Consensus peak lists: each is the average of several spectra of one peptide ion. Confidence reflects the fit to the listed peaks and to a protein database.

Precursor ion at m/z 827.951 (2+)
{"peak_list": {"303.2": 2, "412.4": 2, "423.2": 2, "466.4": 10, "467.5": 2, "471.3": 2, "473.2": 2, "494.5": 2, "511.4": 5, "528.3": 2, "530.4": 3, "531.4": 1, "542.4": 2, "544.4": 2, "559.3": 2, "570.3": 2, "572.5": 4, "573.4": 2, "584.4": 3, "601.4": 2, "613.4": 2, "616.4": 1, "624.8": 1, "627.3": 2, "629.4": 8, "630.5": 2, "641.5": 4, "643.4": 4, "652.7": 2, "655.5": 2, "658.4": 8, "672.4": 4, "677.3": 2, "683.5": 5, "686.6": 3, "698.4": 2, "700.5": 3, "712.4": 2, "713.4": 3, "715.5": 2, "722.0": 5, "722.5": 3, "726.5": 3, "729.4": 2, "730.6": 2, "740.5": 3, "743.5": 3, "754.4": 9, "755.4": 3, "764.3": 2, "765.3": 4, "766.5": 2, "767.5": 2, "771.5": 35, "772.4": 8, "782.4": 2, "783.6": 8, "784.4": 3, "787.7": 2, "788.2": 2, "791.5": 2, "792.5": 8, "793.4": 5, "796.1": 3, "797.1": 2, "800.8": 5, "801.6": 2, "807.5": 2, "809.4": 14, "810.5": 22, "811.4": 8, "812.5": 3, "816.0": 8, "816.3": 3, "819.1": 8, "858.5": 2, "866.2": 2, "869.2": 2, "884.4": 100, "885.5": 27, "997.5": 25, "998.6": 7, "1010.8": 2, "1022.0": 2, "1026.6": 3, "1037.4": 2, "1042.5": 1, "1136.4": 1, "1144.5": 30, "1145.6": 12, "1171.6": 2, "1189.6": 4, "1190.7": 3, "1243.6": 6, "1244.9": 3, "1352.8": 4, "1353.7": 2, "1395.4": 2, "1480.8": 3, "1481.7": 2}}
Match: LVAQVFLGPTYYQR, very high
Mods: none | Matched intensity: 63% | Source protein: DNA-directed RNA polymerase II subunit RPB2 (rpb2, Q02061) | Protein positions: 1070-1083 | Stretches of unproven order: L1-Q4, G8-T10
Ion assignments: b4+ at 412.4, y3+ at 466.4, y3+ isotope at 467.5, b5+ at 511.4, y4+ at 629.4, b6-NH3+ at 641.5, b6+ at 658.4, y5-H2O+ at 712.4, a7+ at 743.5, b7-NH3+ at 754.4, b7-NH3+ isotope at 755.4, b7+ at 771.5, b7+ isotope at 772.4, y6-H2O+ at 809.4, b8-H2O+ at 810.5, y7+ at 884.4, y7+ isotope at 885.5, y8+ at 997.5, b10+ at 1026.6, y9+ at 1144.5, y9+ isotope at 1145.6, b11+ at 1189.6, b11+ isotope at 1190.7, y10+ at 1243.6, b12+ at 1352.8, b13+ at 1480.8, b13+ isotope at 1481.7

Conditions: Sample organism: Schizosaccharomyces pombe. Fragmentation mode: CID. Fragment tolerance: 0.5 m/z.